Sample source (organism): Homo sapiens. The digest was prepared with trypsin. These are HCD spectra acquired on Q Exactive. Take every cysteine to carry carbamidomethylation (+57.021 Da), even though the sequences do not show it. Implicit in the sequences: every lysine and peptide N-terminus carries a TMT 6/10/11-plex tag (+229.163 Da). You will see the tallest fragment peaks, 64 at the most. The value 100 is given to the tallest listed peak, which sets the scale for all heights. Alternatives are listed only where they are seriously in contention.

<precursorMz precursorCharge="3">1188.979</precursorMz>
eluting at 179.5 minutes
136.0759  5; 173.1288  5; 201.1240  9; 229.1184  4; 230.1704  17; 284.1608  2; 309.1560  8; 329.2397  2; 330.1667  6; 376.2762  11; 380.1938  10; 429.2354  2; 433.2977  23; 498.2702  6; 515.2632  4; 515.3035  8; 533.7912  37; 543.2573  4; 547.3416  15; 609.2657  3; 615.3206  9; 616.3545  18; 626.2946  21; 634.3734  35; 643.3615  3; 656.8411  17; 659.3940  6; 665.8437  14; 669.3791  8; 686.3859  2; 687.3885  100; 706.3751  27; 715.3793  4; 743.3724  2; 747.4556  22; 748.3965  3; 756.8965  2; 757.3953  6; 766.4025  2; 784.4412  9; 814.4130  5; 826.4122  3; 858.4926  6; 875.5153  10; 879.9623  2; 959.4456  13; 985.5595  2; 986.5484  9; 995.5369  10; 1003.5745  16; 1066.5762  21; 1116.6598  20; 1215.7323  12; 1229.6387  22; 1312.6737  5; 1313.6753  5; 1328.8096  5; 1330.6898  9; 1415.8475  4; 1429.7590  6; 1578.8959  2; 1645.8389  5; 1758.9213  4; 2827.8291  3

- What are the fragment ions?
  Y immonium 136.0759 | internal TV-CO 173.1288 | internal TV 201.1240 | internal DL 229.1184 | tag ion 230.1704 | internal PPN 309.1560 | b1 329.2397 | internal TDL 330.1667 | y1 376.2762 | internal APPN 380.1938 | internal VTDL 429.2354 | y2 433.2977 | b3 515.3035 | internal PPNAY 543.2573 | y3 547.3416 | b4 616.3545 | y4 634.3734 | a5 659.3940 | b5-H2O 669.3791 | b5 687.3885 | y5 747.4556 | b6 784.4412 | y6-NH3 858.4926 | y6 875.5153 | y7-H2O 985.5595 | y7-NH3 986.5484 | b8 995.5369 | y7 1003.5745 | b9 1066.5762 | y8 1116.6598 | y9 1215.7323 | b10 1229.6387 | b11-H2O 1312.6737 | b11-H2O iso1 1313.6753 | y10 1328.8096 | b11 1330.6898 | y11 1415.8475 | b12 1429.7590 | y12 1578.8959 | b14 1645.8389 | b15 1758.9213

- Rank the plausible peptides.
  VGETAPPNAYTVTDLVEYSIVIQQLSNGK (high, 99%)

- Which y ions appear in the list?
  y1, y2, y3, y4, y5, y6, y7, y8, y9, y10, y11 and y12.

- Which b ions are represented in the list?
  b1, b3, b4, b5, b6, b8, b9, b10, b11, b12, b14 and b15.

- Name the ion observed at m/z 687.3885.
  The peak at m/z 687.3885 is b5: the first 5 residues (VGETA), charge 1+.

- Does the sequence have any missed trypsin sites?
  It has none.